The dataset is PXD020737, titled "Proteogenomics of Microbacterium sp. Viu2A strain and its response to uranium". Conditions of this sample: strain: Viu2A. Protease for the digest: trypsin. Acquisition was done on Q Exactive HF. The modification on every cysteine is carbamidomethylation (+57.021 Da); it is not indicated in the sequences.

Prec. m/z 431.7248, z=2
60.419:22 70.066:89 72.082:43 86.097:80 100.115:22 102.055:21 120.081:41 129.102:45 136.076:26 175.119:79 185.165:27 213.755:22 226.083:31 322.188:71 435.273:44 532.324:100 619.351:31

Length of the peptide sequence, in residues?
Peptide length = 7 residues.

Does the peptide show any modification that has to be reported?
No, none.

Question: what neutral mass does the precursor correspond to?
Subtract 1.00728 from the m/z and multiply the result by 2: 861.435 Da.

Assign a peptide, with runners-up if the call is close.
1) ENSPLFR (prob. 0.99)

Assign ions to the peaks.
y4 532.324 | imm. P 70.066 | imm. L/I 86.097 | y1 175.119 | y2 322.188 | y3 435.273 | imm. F 120.081 | y5 619.351 | b2-H2O 226.083 | a1 102.055

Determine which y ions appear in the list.
y1, y2, y3, y4 and y5.

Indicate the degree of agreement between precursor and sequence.
theoretical_mz=431.7245; error=+0.7 ppm.

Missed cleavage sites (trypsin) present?
None were missed.

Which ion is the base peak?
m/z 532.324 is identified as y4, representing the last 4 residues (PLFR), charge 1+.